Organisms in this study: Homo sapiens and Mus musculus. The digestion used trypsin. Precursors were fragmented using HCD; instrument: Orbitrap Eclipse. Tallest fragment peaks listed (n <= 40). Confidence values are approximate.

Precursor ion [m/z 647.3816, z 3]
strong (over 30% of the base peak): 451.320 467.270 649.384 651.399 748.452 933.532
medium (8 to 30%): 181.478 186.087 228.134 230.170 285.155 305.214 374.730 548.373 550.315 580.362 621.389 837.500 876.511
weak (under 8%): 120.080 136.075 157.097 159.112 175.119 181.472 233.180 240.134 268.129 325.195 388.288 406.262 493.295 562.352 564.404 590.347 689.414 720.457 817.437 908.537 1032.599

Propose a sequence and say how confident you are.
(+304.21)-TSGVVQGVASVAEK(+304.21)
Probability: 0.99
Other possibilities: n/a

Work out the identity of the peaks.
ion	m/z
internal-GV	157.097
internal-QG	186.087
internal-VQ	228.134
internal-VQG	285.155
whole tag	305.214
b1	406.262
y1	451.320
b2	493.295
b3	550.315
y2-H2O	562.352
y2	580.362
a4	621.389
b4	649.384
y3	651.399
a5	720.457
b5	748.452
y5	837.500
b6	876.511
y6	908.537
b7	933.532
b8	1032.599

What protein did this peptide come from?
Beta-synuclein (Sncb, Q91ZZ3, Mus musculus), residues 44 to 57.

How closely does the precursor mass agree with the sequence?
Since the calculated m/z is 647.3818, the error works out to -0.3 ppm.

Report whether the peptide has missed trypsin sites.
Count: 0.

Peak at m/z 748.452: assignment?
The peak at m/z 748.452 belongs to b5, i.e. the first 5 residues (TSGVV), charge 1+.